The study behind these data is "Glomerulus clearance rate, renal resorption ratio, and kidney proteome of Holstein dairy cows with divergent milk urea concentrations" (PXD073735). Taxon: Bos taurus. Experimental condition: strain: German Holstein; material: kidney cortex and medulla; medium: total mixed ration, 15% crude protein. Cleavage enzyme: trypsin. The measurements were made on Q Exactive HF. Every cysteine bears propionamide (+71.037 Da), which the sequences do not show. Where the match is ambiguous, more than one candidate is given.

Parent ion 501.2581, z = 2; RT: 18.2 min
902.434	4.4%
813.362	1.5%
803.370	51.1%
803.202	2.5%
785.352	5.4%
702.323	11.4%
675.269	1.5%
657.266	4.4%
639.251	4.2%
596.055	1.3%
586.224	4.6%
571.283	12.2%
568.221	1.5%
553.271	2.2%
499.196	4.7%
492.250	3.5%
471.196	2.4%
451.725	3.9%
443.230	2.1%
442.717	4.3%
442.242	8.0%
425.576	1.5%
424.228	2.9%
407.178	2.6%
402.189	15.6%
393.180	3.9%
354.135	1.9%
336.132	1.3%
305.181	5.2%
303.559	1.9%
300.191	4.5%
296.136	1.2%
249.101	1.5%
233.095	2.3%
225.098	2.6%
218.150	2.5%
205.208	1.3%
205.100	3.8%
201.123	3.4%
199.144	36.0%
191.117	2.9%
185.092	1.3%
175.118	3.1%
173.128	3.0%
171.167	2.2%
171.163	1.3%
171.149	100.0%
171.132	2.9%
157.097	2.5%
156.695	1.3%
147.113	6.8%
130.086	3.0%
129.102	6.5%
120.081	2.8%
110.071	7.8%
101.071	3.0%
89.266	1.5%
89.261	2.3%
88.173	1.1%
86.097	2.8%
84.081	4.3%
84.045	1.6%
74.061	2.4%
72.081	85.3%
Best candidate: VVTMEHSAK - 0.99
Modifications: none | Monoisotopic mass: 1000.5012 Da | Precursor mass error: +0.5 ppm | Intensity explained: 85% | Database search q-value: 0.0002 | From protein: Succinyl-CoA:3-ketoacid-coenzyme A transferase (OXCT1, A0A3Q1LIX4) | Peptide ends: one end was not made by the enzyme | Residues whose order the peaks leave open: none
Identified fragments: 72.081 [V immonium], 74.061 [T immonium], 84.045 [E-H2O immonium], 84.081 [K-NH3 immonium], 110.071 [H immonium], 129.102 [y1-H2O], 130.086 [y1-NH3], 147.113 [y1], 171.149 [a2], 199.144 [b2], 201.123 [y2-NH3], 205.100 [internal TM-CO], 218.150 [y2], 225.098 [internal HS], 233.095 [internal TM], 296.136 [internal HSA], 300.191 [b3], 305.181 [y3], 393.180 [y7-H2O++], 402.189 [y7++], 424.228 [y4-H2O], 442.242 [y4], 442.717 [y8-H2O++], 451.725 [y8++], 492.250 [p-H2O++], 499.196 [internal TMEH], 553.271 [y5-H2O], 571.283 [y5], 702.323 [y6], 785.352 [y7-H2O], 803.370 [y7], 902.434 [y8]